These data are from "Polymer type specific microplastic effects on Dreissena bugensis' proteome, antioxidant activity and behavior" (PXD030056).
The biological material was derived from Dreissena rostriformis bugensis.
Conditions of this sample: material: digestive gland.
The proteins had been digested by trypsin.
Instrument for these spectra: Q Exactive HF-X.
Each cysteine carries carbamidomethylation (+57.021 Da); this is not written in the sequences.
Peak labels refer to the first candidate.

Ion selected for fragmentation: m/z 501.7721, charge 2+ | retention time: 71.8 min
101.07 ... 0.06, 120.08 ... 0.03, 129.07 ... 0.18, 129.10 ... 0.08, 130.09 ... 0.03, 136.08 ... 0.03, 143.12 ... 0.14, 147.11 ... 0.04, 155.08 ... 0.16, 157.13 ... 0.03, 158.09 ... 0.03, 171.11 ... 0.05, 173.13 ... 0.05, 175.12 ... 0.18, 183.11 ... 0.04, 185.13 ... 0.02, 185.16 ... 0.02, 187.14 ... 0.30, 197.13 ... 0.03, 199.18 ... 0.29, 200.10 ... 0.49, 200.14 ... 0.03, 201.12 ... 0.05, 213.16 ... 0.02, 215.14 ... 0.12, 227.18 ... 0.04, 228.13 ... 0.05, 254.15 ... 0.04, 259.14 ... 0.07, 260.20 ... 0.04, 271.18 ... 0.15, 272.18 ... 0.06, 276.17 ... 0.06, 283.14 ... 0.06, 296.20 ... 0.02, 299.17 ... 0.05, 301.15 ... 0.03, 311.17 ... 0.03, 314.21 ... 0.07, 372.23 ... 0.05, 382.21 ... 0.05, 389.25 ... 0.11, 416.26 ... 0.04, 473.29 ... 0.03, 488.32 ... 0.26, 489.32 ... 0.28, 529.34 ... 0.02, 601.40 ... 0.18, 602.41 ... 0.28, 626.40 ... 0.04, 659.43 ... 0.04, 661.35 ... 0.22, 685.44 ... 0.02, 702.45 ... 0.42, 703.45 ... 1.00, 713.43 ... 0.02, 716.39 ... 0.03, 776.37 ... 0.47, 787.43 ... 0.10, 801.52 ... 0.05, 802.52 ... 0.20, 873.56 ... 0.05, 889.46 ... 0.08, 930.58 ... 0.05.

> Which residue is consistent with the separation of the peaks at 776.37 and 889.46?
It works out to 113.09, which fits leucine or isoleucine (L/I) (residue mass 113.08).

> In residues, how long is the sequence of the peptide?
Residue count: 9.

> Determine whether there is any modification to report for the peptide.
None to report.

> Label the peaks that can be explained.
y1 175.12; y4 473.29; y6 661.35; y7 776.37; y8 889.46; b2 227.18; y1-17 158.09; a2 199.18; a3 314.21

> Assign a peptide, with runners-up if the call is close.
- IIDGMNIAR (very high)

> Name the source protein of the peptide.
Pyruvate kinase (DPMN_181123, A0A9D4I507, Dreissena polymorpha), residues 121 to 129.

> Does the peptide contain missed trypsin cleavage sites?
No site was missed.

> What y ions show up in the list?
y1, y4, y6, y7 and y8.